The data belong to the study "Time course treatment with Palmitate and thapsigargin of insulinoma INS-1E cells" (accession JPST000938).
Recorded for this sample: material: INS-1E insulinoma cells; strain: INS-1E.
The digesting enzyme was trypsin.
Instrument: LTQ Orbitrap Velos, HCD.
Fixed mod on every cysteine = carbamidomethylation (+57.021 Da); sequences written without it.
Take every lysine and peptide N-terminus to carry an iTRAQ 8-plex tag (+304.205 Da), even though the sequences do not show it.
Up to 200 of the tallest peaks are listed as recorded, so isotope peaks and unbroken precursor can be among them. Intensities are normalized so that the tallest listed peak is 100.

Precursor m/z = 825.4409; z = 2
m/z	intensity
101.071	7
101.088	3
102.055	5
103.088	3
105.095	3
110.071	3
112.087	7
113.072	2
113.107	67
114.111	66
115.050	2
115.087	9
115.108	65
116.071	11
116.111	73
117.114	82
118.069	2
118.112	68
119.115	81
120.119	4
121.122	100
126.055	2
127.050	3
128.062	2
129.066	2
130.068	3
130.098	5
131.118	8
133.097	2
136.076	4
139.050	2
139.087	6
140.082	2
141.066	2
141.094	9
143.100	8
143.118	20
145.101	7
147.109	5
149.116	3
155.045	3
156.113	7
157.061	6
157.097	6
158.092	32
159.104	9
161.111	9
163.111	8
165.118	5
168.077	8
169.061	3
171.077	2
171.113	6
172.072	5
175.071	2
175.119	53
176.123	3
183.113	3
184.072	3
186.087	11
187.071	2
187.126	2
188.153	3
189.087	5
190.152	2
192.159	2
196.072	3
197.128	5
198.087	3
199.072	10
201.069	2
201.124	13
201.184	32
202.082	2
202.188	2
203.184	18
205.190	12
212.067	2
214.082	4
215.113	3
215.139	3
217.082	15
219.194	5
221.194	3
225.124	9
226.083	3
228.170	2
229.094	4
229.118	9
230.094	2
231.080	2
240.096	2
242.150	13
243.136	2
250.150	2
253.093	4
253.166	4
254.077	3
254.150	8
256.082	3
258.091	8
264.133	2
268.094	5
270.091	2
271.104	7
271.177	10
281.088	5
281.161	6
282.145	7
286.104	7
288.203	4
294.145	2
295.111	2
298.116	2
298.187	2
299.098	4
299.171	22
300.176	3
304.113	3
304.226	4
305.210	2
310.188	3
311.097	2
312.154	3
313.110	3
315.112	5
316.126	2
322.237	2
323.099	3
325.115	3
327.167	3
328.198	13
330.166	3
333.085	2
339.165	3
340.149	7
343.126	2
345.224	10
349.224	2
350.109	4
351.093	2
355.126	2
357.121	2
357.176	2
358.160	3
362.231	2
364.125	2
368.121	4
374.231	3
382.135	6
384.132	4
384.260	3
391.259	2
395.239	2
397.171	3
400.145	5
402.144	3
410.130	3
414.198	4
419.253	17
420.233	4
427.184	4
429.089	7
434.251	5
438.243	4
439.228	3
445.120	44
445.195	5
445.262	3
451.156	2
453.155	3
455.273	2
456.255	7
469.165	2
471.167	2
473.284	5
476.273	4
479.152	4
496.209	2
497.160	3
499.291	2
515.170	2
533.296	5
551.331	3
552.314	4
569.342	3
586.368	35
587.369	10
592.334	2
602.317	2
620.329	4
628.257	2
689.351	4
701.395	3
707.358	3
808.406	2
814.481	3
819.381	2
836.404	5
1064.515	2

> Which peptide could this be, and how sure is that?
NGGSSELDLQGIR
Est. probability: 99%

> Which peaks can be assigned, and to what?
reporter ion	121.122
reporter ion	117.114
reporter ion	119.115
reporter ion	116.111
reporter ion	118.112
reporter ion	113.107
reporter ion	114.111
reporter ion	115.108
y1+	175.119
y5+	586.368
y1-NH3+	158.092
int(LQG)	299.171
b1+	419.253
y3-NH3+	328.198
y2-NH3+	271.177
y5+ 13C	587.369
y3+	345.224
int(ELD-H2O)	340.149
int(SSE-H2O)	286.104
immonium R-NH3	112.087
immonium Q	101.071
y4-NH3+	456.255
y4+	473.284
immonium E	102.055
b3+	533.296
b6+	836.404
int(SELD)	445.195
b2+	476.273
y2+	288.203
reporter ion	120.119
int(DLQG)	414.198
b4+	620.329
b5-H2O+	689.351
int(ELD)	358.160
int(GGS-H2O)	184.072
int(SEL-H2O)	312.154
int(SEL)	330.166
y6+	701.395
int(LQG) 13C	300.176
y5-NH3+	569.342
y1+ 13C	176.123
y7+	814.481
int(SSE)	304.113
b5+	707.358
whole tag	305.210
int(DLQ)	357.176
a4+	592.334
b6-NH3+	819.381
y4-H2O+	455.273
a6+	808.406
int(GGS)	202.082
b8+	1064.515
b4-H2O+	602.317
a1+	391.259